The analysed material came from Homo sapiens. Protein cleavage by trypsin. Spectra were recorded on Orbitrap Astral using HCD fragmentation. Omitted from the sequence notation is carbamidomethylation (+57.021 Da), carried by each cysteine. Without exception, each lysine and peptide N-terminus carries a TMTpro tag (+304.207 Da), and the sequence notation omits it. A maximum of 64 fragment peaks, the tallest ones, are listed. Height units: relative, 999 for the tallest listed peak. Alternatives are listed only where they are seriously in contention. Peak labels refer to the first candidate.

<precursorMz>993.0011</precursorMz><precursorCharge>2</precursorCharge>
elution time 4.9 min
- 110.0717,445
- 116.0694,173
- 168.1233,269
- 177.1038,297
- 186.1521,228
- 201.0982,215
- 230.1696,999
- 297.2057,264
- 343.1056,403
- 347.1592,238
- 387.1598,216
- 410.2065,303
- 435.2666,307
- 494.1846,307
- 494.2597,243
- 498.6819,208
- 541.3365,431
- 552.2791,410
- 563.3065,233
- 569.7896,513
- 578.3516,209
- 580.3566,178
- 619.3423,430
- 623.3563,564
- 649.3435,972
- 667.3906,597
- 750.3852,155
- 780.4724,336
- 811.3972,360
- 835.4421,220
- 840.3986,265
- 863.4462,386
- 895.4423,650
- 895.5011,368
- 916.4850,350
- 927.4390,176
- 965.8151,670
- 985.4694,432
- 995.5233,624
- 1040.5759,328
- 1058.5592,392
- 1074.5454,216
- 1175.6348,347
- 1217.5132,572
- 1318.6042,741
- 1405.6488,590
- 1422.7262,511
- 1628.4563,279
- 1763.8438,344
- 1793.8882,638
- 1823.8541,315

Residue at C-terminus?
K, that is, lysine.

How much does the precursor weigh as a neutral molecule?
1983.988 Da, where the mass equals 2 times (m/z − 1.00728).

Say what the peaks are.
- 580.3566: y2 +EK
- 667.3906: y3 +S
- 780.4724: y4 +I
- 895.5011: y5 +D
- 1058.5592: y6 +Y
- 1422.7262: y10
- 563.3065: b2 +EE
- 840.3986: b5 +GGY
- 927.4390: b6 +S
- 1318.6042: b9 +YDI
- 1405.6488: b10 +S

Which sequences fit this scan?
EEGGYSYDISEK
Probability correct: 99%
Not ruled out: nothing close

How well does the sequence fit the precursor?
The theoretical m/z is 993.0034, which gives an error of -2.3 ppm.

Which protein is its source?
Microtubule-associated protein 1B (MAP1B, P46821), residues 1951 to 1962.

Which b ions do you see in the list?
b2, b5, b6, b9 and b10.

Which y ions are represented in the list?
y2, y3, y4, y5, y6 and y10.